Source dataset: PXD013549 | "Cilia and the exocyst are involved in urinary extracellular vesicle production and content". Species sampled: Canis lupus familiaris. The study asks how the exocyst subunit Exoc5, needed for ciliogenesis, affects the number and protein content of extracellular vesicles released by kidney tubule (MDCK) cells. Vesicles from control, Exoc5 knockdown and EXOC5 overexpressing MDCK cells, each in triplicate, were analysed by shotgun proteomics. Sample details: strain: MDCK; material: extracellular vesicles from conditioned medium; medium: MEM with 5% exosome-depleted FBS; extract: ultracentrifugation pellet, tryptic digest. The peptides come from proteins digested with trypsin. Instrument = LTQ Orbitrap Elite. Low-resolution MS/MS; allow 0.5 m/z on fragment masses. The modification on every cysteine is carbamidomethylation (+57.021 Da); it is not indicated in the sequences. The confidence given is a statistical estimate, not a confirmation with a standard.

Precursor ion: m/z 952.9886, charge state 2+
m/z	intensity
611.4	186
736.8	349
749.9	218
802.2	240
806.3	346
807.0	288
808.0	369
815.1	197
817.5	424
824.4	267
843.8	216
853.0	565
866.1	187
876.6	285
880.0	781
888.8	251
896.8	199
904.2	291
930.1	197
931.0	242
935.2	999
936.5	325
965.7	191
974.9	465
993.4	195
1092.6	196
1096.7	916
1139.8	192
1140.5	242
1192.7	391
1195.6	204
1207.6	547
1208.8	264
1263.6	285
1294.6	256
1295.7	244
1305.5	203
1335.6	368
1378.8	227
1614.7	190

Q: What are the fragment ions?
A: 611.4 y5 | 904.2 y8 +GHV | 1092.6 y10 +ST | 1207.6 y11 +D | 1335.6 y12 +K | 736.8 y13(2+) +H | 802.2 y14(2+) +M | 853.0 y15(2+) +T | 1195.6 b11 | 1294.6 b12 +V | 749.9 b14(2+) +GF | 806.3 b15(2+) +I | 880.0 b16(2+) +F | 1208.8 y11 M+1 | 1295.7 b12 M+1

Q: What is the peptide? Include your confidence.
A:
- TVTMHKDSTGHVGFIFK (almost certain, 99%)

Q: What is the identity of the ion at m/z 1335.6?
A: Assignment for m/z 1335.6: y12, i.e. the last 12 residues (KDSTGHVGFIFK), charge 1+.